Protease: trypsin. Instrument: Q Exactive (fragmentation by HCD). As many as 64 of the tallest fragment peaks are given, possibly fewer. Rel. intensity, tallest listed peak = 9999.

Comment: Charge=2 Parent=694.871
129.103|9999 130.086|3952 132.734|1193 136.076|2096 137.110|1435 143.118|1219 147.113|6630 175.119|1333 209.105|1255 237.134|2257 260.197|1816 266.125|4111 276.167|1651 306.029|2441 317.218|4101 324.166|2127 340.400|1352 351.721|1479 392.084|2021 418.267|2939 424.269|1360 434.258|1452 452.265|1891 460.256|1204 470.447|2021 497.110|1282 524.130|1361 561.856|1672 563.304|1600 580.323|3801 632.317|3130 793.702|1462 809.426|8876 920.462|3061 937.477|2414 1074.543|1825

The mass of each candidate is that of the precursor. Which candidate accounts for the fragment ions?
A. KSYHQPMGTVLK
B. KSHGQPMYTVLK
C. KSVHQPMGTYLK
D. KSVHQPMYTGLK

It's D: KSVHQPMYTGLK.

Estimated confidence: 99%
Fragment annotation: y1-H2O 129.10 | y1-NH3 130.09 | imm. Y 136.08 | y1 147.11 | VH internal 237.13 | y2 260.20 | HQ internal 266.13 | y3 317.22 | SVH internal 324.17 | y4 418.27 | a4 424.27 | b4-H2O 434.26 | b4 452.27 | b5-NH3 563.30 | b5 580.32 | y7 809.43 | y8-NH3 920.46 | y8 937.48 | y9 1074.54